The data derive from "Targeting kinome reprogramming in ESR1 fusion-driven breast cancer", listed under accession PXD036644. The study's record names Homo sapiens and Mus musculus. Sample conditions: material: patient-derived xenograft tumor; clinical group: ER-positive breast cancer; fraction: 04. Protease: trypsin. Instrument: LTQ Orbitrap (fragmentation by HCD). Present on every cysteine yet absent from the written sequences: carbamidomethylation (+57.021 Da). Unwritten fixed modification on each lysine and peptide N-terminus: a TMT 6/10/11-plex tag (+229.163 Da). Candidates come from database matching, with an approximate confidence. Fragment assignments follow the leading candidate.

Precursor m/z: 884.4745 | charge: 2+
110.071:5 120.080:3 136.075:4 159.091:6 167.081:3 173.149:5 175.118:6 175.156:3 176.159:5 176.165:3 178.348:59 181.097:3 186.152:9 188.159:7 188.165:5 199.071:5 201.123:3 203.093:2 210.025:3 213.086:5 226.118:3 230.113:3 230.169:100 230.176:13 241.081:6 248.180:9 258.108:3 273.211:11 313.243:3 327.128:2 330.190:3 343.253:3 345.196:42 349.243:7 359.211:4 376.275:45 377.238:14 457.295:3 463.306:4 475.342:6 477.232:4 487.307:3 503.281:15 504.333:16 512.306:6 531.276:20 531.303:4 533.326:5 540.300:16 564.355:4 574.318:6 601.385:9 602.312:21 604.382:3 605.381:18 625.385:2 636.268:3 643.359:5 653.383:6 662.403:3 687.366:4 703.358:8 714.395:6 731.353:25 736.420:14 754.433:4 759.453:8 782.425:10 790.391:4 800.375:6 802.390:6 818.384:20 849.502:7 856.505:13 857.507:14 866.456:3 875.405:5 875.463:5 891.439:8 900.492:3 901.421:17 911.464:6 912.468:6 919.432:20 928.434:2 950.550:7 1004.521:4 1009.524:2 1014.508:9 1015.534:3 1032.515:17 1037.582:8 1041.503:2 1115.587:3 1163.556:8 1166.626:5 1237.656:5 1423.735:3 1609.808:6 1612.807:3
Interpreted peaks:
mz,ion
376.275,y1
504.333,y2
605.381,y3
736.420,y4
849.502,y5
950.550,y6
1037.582,y7
1166.626,y8
1237.656,y9
1423.735,y10
345.196,b1
531.276,b2
602.312,b3
731.353,b4
818.384,b5
919.432,b6
1032.515,b7
1163.556,b8
487.307,y2-NH3
800.375,b5-H2O
901.421,b6-H2O
1014.508,b7-H2O
503.281,a2
574.318,a3
703.358,a4
790.391,a5
891.439,a6
1004.521,a7
875.463,precursor-H2O²⁺
230.113,internal TQ
159.091,W immonium
230.169,intact tag
Peptide: DWAESTLMTQK
Posterior probability: 0.90
Mods: only the fixed ones; Calculated mass: 1766.9279 Da; Bond coverage: 10 of 10; Observed mass: 1766.934 Da; Order not fixed by the main ion series: none